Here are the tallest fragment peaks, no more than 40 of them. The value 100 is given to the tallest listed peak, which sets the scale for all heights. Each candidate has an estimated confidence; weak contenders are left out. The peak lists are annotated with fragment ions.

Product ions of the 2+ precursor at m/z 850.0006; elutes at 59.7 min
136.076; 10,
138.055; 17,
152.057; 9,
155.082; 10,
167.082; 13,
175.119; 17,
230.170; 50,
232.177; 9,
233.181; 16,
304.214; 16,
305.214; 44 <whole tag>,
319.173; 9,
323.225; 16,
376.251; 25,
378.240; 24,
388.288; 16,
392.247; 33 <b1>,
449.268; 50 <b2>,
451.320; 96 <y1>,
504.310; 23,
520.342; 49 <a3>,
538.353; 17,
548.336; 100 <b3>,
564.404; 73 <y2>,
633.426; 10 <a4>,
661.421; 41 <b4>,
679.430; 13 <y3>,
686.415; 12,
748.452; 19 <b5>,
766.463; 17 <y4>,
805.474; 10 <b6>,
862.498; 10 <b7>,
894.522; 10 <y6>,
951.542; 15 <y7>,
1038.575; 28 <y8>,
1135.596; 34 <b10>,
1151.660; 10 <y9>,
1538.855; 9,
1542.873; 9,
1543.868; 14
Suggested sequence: (tmtpro)-SGVISGGASDLK(tmtpro) (0.99)
Precursor mass error: +3.4 ppm
Backbone bonds with an ion: 11 of 11
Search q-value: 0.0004
Protein match: Structural maintenance of chromosomes protein 1A (Smc1a, Q9CU62)
Position in protein: 649-660
Species: Mus musculus
Order not shown by the fragments: none

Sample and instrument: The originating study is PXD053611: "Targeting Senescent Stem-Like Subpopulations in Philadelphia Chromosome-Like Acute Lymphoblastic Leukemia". The origin of the sample is Mus musculus. Conditions of this sample: run type: fraction series; material: leukemia cells from xenograft; health: CRLF2-rearranged Ph-like B-cell acute lymphoblastic leukemia; treatment: ruxolitinib in vivo; extract: TiO2 phosphopeptide enrichment; mixed channels: ruxolitinib 0, 3, 7, 28, 56 days in two xenograft models; fraction: 16. The digestion used trypsin. Spectra were acquired by HCD fragmentation; the instrument was Q Exactive HF.